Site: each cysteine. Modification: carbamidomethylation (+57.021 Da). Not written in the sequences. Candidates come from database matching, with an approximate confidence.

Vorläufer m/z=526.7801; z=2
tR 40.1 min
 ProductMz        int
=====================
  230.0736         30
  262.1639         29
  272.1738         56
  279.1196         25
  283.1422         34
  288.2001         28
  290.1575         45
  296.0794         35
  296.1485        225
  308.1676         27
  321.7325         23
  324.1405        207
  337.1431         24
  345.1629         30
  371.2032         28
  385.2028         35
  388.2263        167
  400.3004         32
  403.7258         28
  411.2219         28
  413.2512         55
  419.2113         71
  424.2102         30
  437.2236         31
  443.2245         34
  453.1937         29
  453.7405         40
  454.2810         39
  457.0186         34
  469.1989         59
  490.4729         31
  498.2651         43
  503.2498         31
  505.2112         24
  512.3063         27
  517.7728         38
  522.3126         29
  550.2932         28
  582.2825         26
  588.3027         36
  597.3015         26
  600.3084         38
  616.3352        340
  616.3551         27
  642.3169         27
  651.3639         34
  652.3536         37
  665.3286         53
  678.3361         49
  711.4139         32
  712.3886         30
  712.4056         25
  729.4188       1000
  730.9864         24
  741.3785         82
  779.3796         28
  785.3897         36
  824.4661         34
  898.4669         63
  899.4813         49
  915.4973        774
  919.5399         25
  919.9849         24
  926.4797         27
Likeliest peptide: HWLLDNVR
Match confidence: 99%
Not ruled out: none close
Chemical formula: C48H73N15O12; Error: -10.1 ppm; Matched intensity: 67%; Bond coverage: 6 of 7; Precursor neutral mass: 1051.546 Da; Residues whose order the peaks leave open: V7-R8
Interpreted peaks:
| m/z | ion |
|---|---|
| 230.0736 | DN internal |
| 296.1485 | a2 |
| 324.1405 | b2 |
| 371.2032 | y3-NH3 |
| 388.2263 | y3 |
| 413.2512 | WLL internal |
| 419.2113 | b3-H2O |
| 437.2236 | b3 |
| 503.2498 | y4 |
| 517.7728 | precursor-H2O^2 |
| 616.3352 | y5 |
| 665.3286 | b5 |
| 711.4139 | y6-H2O |
| 712.4056 | y6-NH3 |
| 729.4188 | y6 |
| 779.3796 | b6 |
| 898.4669 | y7-NH3 |
| 915.4973 | y7 |

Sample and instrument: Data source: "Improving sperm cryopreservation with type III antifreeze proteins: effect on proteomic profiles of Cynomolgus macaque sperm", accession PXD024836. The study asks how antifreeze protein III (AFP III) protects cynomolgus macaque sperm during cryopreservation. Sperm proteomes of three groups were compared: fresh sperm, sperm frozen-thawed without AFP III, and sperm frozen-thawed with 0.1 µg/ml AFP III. Enzyme used for proteolysis: trypsin. The peptides were measured on timsTOF Pro.